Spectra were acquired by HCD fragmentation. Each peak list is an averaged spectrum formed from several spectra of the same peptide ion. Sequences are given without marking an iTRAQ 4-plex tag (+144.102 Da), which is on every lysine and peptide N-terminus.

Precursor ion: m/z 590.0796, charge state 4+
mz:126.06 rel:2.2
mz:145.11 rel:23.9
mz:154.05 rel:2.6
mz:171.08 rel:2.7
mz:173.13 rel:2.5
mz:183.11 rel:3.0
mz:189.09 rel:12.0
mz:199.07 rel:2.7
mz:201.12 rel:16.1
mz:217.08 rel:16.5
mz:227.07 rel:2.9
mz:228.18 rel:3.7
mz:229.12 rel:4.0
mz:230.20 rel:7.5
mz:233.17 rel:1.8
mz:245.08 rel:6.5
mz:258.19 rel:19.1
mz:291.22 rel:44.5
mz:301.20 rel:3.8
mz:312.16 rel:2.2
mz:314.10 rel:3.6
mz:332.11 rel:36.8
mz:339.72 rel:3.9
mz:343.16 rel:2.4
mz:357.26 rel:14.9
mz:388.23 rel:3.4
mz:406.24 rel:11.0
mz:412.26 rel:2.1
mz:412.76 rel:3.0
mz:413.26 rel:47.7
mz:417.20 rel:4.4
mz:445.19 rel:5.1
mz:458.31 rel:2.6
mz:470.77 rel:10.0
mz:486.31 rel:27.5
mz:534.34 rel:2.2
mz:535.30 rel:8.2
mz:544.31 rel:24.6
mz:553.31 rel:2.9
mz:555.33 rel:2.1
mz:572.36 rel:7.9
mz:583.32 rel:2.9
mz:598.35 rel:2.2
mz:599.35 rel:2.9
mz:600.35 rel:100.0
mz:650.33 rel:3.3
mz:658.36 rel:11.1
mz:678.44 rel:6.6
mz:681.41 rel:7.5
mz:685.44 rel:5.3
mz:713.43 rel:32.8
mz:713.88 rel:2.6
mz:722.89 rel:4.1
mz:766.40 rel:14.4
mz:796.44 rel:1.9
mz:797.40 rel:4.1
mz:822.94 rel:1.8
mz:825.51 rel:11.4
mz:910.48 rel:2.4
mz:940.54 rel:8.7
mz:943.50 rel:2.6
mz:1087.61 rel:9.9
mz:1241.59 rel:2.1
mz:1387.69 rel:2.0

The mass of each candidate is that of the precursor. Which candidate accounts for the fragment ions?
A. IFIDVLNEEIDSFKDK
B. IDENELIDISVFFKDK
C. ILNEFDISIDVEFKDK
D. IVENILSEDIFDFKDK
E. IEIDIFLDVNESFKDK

D
How many b and y ions does each candidate match? 7 for A, 7 for B, 7 for C, 19 for D and 7 for E.

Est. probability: 0.99
Marked peaks:
m/z 145.11: intact tag
m/z 173.13: int(LS-CO)
m/z 183.11: int(LS-H2O)
m/z 189.09: int(SE-CO)
m/z 199.07: int(SE-H2O)
m/z 201.12: int(LS)
m/z 217.08: int(SE)
m/z 227.07: int(ED-H2O)
m/z 229.12: int(VE)
m/z 230.20: a1
m/z 245.08: int(ED)
m/z 258.19: b1
m/z 291.22: y1
m/z 314.10: int(SED-H2O)
m/z 332.11: int(SED)
m/z 339.72: y3^2+
m/z 343.16: int(VEN)
m/z 357.26: b2
m/z 388.23: y2-H2O
m/z 406.24: y2
m/z 413.26: y4^2+
m/z 445.19: int(LSED)
m/z 458.31: a3
m/z 470.77: y5^2+
m/z 486.31: b3
m/z 535.30: y6-H2O^2+
m/z 544.31: y6^2+
m/z 572.36: a4
m/z 583.32: b4-NH3
m/z 600.35: b4
m/z 650.33: int(DFKD)
m/z 658.36: y8^2+
m/z 678.44: y3
m/z 685.44: a5
m/z 713.43: b5
m/z 713.88: y9-H2O^2+
m/z 722.89: y9^2+
m/z 766.40: y10^2+
m/z 822.94: y11^2+
m/z 825.51: y4
m/z 940.54: y5
m/z 1087.61: y6